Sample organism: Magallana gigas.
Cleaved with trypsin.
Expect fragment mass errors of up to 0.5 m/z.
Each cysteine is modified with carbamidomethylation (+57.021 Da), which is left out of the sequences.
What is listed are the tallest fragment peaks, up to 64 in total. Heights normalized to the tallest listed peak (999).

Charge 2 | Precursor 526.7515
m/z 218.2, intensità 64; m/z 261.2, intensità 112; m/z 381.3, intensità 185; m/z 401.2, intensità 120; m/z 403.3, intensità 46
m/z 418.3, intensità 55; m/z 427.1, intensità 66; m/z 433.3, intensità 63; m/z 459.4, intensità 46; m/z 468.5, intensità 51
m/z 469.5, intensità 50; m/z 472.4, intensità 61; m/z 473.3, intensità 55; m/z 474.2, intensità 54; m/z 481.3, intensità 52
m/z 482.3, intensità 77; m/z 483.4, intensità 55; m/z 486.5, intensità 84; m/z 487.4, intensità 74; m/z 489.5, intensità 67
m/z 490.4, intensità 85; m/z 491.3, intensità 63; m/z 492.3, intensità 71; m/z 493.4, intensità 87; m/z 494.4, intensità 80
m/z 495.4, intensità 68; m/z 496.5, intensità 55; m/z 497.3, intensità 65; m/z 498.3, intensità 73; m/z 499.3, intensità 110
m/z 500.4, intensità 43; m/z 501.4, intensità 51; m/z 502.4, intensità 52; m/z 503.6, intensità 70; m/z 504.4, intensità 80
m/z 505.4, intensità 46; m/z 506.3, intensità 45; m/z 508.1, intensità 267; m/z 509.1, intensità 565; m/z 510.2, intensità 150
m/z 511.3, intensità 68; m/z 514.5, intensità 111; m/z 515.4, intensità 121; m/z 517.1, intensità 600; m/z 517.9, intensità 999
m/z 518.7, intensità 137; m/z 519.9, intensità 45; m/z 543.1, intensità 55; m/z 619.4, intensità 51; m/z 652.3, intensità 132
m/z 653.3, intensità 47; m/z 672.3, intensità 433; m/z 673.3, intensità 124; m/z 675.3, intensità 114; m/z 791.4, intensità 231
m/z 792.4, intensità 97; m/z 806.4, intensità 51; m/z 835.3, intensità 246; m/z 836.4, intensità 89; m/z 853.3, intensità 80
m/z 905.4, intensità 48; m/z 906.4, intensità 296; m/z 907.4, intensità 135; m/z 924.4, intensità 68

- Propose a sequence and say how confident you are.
  REDAAEYAK
Reliability: almost certain

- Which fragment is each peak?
  218.2	y2
381.3	y3
401.2	b3
517.9	p-H2O^2
652.3	y6
653.3	y6 isotope
672.3	b6
673.3	b6 isotope
835.3	b7
836.4	b7 isotope
906.4	b8
907.4	b8 isotope

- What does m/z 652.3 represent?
  m/z 652.3 is y6: the last 6 residues (AAEYAK), charge 1+.